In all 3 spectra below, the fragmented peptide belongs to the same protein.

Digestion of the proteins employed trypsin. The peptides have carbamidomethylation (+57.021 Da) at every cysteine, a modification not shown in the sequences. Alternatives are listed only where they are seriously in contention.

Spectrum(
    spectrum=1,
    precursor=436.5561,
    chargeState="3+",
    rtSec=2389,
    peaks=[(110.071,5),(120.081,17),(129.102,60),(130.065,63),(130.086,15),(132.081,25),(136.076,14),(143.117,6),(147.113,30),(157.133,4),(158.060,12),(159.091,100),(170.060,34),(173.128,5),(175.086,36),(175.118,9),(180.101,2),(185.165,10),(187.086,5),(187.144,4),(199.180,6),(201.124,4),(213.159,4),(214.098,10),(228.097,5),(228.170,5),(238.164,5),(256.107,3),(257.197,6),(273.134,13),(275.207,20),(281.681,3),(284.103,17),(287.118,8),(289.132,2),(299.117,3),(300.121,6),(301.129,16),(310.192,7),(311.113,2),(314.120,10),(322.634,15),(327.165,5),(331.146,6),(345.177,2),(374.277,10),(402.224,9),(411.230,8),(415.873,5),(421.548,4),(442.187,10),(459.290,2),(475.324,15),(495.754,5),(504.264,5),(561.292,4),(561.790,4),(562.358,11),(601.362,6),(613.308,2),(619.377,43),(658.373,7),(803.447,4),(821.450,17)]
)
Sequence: WNWW(+15.99)GSTVKK
Certainty: 90%
Fragment annotation:
  129.102 y1-H2O
  130.086 y1-NH3
  147.113 y1
  159.091 immonium W
  173.128 TV-CO internal
  201.124 TV internal
  228.170 VK internal
  238.164 y4²⁺
  257.197 y2-H2O
  273.134 a2
  275.207 y2
  281.681 y5²⁺
  284.103 b2-NH3
  301.129 b2
  310.192 y6²⁺
  345.177 GSTV internal
  374.277 y3
  402.224 y7-H2O²⁺
  411.230 y7²⁺
  475.324 y4
  495.754 y8-NH3²⁺
  504.264 y8²⁺
  561.292 y9²⁺
  561.790 y9²⁺ M+1
  562.358 y5
  601.362 y6-H2O
  619.377 y6
  803.447 y7-H2O
  821.450 y7

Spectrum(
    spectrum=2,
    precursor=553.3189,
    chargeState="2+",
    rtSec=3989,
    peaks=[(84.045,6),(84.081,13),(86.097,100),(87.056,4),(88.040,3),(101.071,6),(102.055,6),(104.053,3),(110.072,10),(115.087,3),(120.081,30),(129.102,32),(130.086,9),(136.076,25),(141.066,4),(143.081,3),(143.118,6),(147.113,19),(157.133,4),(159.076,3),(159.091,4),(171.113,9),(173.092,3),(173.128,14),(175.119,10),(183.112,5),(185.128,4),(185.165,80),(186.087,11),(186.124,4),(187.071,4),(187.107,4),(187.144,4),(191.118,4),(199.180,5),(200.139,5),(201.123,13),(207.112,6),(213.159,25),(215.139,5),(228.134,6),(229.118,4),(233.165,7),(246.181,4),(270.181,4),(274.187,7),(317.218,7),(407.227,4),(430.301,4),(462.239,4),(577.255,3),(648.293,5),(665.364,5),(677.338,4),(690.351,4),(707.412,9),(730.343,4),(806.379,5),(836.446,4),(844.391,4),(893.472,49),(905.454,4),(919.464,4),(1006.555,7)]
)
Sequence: VLGEYNLAVK
Certainty: 99%
Fragment annotation:
  84.045 immonium E-H2O
  84.081 immonium K-NH3
  86.097 immonium L/I
  87.056 immonium N
  102.055 immonium E
  129.102 y1-H2O
  130.086 y1-NH3
  136.076 immonium Y
  143.118 LG-CO internal
  147.113 y1
  157.133 LA-CO internal
  159.076 GE-CO internal
  171.113 LG internal
  185.128 LA internal
  185.165 a2
  187.071 GE internal
  200.139 NL-CO internal
  213.159 b2
  228.134 NL internal
  246.181 y2
  270.181 b3
  317.218 y3
  430.301 y4
  707.412 y6
  836.446 y7
  893.472 y8
  1006.555 y9

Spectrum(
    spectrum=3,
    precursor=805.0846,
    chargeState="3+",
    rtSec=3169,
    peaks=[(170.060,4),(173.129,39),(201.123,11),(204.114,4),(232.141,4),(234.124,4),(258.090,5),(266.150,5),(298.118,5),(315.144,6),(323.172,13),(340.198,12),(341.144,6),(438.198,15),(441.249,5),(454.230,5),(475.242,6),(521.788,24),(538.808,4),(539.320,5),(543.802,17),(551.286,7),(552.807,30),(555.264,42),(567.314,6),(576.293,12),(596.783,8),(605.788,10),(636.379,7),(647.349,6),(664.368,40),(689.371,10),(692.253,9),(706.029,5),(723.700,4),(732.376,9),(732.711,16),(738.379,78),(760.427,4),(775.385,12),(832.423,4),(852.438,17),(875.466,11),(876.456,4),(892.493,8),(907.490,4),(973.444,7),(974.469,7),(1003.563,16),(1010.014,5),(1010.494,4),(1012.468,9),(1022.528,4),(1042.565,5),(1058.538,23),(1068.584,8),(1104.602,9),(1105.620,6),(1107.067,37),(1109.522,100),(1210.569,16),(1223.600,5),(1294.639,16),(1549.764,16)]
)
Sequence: SLPPAGDILPNKTPCYITGWGR
Certainty: 99%
Fragment annotation:
  173.129 a2
  201.123 b2
  232.141 y2
  258.090 PC internal
  266.150 PPA internal
  323.172 PPAG internal
  340.198 PNK internal
  341.144 PAGD internal
  438.198 PPAGD internal
  441.249 PNKT internal
  454.230 PAGDI internal
  475.242 y4
  551.286 PPAGDI internal
  555.264 y9²⁺
  567.314 PAGDIL internal
  576.293 y5
  596.783 y10-H2O²⁺
  605.788 y10²⁺
  689.371 y6
  706.029 y19³⁺
  738.379 y20³⁺
  775.385 y13²⁺
  852.438 y7
  1010.014 y18²⁺
  1012.468 y8
  1058.538 y19²⁺
  1107.067 y20²⁺
  1109.522 y9
  1210.569 y10
  1549.764 y13

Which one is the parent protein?
Chymotrypsin-like elastase family member 3A (CELA3A, P09093, Homo sapiens).

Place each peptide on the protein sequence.
VLGEYNLAVK (84-93), SLPPAGDILPNKTPCYITGWGR (143-164), WNWWGSTVKK (191-200).

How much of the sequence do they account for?
42 out of 270 residues (16%).